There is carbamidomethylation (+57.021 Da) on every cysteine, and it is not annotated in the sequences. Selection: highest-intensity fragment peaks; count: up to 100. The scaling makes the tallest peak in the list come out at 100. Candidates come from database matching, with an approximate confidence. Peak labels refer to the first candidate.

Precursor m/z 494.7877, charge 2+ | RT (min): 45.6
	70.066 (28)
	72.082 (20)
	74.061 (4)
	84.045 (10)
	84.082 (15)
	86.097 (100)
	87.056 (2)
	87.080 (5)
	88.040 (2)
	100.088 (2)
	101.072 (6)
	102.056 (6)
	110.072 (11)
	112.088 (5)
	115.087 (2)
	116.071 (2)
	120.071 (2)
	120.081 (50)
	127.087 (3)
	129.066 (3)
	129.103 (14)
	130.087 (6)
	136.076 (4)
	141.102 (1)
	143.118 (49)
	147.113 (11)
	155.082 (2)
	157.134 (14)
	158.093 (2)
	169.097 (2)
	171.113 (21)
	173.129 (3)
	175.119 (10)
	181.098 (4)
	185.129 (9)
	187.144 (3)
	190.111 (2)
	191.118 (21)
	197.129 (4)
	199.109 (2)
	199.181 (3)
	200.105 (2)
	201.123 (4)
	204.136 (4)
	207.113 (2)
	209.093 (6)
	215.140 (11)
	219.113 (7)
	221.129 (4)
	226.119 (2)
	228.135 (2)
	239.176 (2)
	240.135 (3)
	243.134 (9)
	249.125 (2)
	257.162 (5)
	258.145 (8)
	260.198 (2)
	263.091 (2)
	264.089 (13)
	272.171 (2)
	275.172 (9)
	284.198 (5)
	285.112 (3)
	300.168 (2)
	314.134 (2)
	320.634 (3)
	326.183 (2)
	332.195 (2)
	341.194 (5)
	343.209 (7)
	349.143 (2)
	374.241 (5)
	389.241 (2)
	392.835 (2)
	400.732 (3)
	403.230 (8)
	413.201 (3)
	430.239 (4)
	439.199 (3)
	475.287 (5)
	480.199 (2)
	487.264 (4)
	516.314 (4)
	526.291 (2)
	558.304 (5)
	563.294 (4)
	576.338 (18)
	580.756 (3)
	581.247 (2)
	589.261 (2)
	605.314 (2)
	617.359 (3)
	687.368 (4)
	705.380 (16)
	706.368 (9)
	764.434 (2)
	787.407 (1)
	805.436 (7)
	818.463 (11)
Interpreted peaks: 72.082: imm(V), 74.061: imm(T), 84.045: imm(E-H2O), 84.082: imm(K-NH3), 86.097: imm(L/I), 101.072: imm(Q), 102.056: imm(E), 129.103: y1-H2O, 130.087: y1-NH3, 143.118: a2, 147.113: y1, 171.113: b2, 257.162: y2-H2O, 258.145: y2-NH3, 275.172: y2, 284.198: b3, 374.241: y3, 400.732: y7-H2O^2, 475.287: y4, 576.338: y5, 687.368: y6-H2O, 705.380: y6, 818.463: y7
Top hit: GLLETTVQK (99%)
PTMs: none | Formula: C43H77N11O15 | Calculated mass: 987.5601 Da | Precursor mass error: +0.8 ppm | Bonds covered: 7 of 8 | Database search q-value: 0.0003 | Neutral mass: 987.561 Da | Stretches of unproven order: G1-L2

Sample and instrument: Organism: Homo sapiens. Sample conditions: time: 7 h; method: label-free. The digestion used trypsin. The fragments were produced by HCD.